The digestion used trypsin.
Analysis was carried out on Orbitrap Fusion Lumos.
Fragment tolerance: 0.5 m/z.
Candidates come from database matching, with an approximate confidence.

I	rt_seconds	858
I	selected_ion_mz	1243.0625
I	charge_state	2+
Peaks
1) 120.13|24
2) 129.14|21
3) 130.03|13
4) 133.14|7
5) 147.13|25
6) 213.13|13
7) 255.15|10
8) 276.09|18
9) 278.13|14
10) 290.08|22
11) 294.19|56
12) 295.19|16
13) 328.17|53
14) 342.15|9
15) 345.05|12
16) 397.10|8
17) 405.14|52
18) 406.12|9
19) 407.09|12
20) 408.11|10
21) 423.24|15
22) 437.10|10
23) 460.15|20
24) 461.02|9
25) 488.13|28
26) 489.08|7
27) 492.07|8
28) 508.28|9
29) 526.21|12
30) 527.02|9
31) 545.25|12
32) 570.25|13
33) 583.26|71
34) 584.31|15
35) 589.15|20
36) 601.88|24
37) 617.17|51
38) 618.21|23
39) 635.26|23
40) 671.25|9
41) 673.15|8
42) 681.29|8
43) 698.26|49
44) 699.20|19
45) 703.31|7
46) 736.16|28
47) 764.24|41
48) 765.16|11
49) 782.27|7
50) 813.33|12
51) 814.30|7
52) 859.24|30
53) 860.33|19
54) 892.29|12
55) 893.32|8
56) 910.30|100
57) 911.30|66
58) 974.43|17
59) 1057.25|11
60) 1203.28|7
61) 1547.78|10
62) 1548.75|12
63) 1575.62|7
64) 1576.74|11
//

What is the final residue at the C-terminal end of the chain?
Lysine (K).

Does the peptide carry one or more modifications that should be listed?
Yes, specifically carbamidomethylation on C18.

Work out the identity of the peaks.
y(1) = 147.13; y(2) = 294.19; y(3) = 423.24; y(4) = 583.26; y(5) = 698.26; y(6) = 813.33; y(7) = 910.30; b(4) = 460.15; b(8) = 859.24; b(9) = 974.43; b(10)++ = 545.25; b(11)++ = 601.88; b(14) = 1575.62; y(1)-H2O = 129.14; y(2)-H2O = 276.09; y(5)-NH3 = 681.29; y(7)-H2O = 892.29; b(2)-NH3 = 255.15; a(3) = 345.05; a(14) = 1547.78; y(18)++ or y(8) = 1057.25; imm F = 120.13; y(4) 13C = 584.31; y(5) 13C = 699.20; y(6) 13C = 814.30; b(8) 13C = 860.33; y(7) 13C = 911.30

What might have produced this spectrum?
1. DRTSGNVEDDLIIFPDDC[Carbamidomethyl]EFK, probability 99%

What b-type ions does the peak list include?
b4, b8, b9, b10, b11 and b14.